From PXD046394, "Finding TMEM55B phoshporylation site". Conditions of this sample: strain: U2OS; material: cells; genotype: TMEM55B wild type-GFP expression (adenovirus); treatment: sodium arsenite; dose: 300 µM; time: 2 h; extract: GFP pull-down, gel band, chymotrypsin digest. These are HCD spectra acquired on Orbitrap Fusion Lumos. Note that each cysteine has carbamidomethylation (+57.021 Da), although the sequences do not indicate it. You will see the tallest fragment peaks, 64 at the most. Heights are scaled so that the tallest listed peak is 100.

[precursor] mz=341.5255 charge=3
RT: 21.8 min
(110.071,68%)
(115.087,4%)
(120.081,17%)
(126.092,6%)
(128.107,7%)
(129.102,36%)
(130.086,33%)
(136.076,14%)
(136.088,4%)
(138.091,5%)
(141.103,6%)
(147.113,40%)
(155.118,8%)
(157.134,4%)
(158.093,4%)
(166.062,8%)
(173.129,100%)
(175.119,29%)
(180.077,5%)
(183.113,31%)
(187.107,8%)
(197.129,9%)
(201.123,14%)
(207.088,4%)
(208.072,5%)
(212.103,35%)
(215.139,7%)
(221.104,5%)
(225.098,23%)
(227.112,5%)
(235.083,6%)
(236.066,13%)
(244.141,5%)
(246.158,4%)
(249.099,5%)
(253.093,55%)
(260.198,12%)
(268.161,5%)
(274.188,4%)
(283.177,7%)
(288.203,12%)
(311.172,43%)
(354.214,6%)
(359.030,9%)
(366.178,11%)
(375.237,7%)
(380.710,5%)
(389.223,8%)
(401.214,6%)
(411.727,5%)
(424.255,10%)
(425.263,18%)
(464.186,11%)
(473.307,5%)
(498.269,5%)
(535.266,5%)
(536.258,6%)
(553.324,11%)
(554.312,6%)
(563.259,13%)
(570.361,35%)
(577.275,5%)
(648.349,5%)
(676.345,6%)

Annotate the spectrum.
147.113  y1 +K
260.198  y2 +L
473.307  y4 +NV
570.361  y5 +P
354.214  y6(2+) +H
411.727  y7(2+) +D
201.123  b2 +SL
227.112  b4(2+) +DH
129.102  y1-18
130.086  y1-17
183.113  b2-18
173.129  a2
311.172  internal-PNV
366.178  internal-LDH
424.255  internal-PNVL
464.186  internal-DHPN
110.071  imm. H

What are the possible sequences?
SLDHPNVLK (confidence 0.99)

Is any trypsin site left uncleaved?
None.

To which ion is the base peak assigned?
m/z 173.129: a2, the first 2 residues (SL), charge 1+, minus CO.

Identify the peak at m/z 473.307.
It is y4 at m/z 473.307: the last 4 residues (NVLK), charge 1+.